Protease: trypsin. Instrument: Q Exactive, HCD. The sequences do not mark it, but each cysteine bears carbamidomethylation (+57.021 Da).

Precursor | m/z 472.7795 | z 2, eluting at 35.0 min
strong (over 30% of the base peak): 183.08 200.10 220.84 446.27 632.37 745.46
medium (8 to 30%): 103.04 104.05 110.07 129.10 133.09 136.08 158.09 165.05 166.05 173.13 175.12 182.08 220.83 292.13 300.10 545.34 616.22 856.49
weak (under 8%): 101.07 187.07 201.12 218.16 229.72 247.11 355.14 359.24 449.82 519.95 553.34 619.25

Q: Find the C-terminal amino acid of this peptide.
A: The residue is arginine (R).

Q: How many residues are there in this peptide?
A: It contains 9 residues.

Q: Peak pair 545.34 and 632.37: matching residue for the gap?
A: Delta = 87.03; match: serine (S) (residue mass 87.03).

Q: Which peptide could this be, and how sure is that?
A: AQLSVSAIR [0.99]

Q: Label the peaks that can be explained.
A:
101.07	imm(Q)
158.09	y(1)-NH3
173.13	int LS-CO
175.12	y(1)
183.08	b(2)-NH3
200.10	b(2)
201.12	int LS
359.24	y(3)
446.27	y(4)
545.34	y(5)
632.37	y(6)
745.46	y(7)
856.49	y(8)-NH3

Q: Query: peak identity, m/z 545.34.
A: The annotation at m/z 545.34 is y(5), which stands for the last 5 residues (VSAIR), charge 1+.

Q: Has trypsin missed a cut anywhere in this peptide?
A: Zero missed sites.